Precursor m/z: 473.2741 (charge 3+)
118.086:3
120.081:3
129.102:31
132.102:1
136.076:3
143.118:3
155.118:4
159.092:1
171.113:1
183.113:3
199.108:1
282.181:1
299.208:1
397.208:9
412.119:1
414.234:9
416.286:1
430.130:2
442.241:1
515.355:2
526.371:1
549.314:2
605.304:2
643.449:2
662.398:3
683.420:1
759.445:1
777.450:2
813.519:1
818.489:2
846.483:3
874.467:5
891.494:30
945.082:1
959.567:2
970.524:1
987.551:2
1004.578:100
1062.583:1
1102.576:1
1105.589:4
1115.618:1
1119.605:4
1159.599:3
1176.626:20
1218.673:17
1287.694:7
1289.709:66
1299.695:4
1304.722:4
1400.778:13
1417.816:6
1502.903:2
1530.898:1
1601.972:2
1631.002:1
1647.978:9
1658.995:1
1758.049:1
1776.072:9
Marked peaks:
132.102 y1+
549.314 y4+
662.398 y5+
1004.578 y7+
1119.605 y8+
1218.673 y9+
1289.709 y10+
299.208 b3+
414.234 b4+
987.551 y7-NH3+
1102.576 y8-NH3+
183.113 b2-NH3+
282.181 b3-NH3+
397.208 b4-NH3+
199.108 b4-NH3++
143.118 internal-AV-CO
171.113 internal-AV
120.081 immonium F
159.092 immonium W
Proposed sequence: KAVDWRLFRNI
Confidence: 0.99
PTMs: none
Error: +1.0 ppm
Share of listed intensity explained: 54%
Bonds covered: 7 of 10
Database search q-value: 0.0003
Precursor neutral mass: 1416.800 Da
Likely interfering peptide: LKGRLDYLSSLKVKGLV/4 at m/z 473.05, with y1+ 118.086, y4+ 416.286, y5+ 515.355, y6+ 643.449, b6+ 683.420, b7+ 846.483, b8+ 959.567, b14+ 1601.972, y15+ 1647.978, b15+ 1658.995, y16+ 1776.072

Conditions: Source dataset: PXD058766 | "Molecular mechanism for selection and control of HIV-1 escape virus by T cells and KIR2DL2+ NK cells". The study's record names Homo sapiens and Human immunodeficiency virus 1. The study examines how HLA-C*12:02-restricted CD8+ T cells select an HIV-1 Pol escape mutant (PolV472A) and how KIR2DL2+ NK cells recognise cells infected with it. HLA class I immunopeptidomes were profiled from CD4.221-C*12:02 cells infected with wild-type NL4-3 or the PolV472A mutant virus, each sample split into odd and even HPLC fraction pools. Recorded for this sample: strain: CD4.221-C*12:02; material: B lymphoblastoid cells; treatment: HIV-1 NL4-3 PolV472A infection; genotype: virus Pol V472A mutant; time: 3 days post infection; extract: HLA class I peptides (W6/32 immunoprecipitation); fraction: even fraction pool. No protease step here; the peptides were measured undigested. Recorded on Q Exactive HF.